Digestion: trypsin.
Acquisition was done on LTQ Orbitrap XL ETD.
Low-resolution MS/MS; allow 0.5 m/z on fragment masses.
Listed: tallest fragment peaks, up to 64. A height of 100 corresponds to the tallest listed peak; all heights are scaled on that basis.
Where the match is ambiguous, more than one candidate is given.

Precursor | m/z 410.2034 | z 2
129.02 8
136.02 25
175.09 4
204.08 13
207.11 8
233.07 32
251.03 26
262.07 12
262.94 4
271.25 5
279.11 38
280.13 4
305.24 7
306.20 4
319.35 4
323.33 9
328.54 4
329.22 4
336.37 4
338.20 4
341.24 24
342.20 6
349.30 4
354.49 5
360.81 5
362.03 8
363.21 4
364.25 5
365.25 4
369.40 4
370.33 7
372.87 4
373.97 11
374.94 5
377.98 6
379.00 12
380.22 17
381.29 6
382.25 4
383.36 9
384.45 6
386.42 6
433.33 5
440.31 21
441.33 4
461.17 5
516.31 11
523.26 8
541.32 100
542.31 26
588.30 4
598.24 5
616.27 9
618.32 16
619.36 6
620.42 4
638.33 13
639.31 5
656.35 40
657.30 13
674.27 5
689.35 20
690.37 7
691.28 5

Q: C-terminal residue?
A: K, lysine.

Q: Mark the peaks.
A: {"y(2)": 204.08, "a(2)": 251.03, "b(2)-NH3 or y(5)-H2O++": 262.07, "b(2)": 279.11, "y(3)": 341.24, "b(3)": 380.22, "y(4)": 440.31, "y(4) isotope": 441.33, "b(4)-H2O": 461.17, "y(5)": 541.32, "y(5) isotope": 542.31, "a(5)": 588.30, "b(5)-H2O": 598.24, "b(5)": 616.27, "y(6)-H2O": 638.33, "y(6)": 656.35, "y(6) isotope": 657.30}

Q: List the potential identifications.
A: YDTVHGK
Conf.: almost certain

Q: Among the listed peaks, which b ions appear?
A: b2, b3 and b5.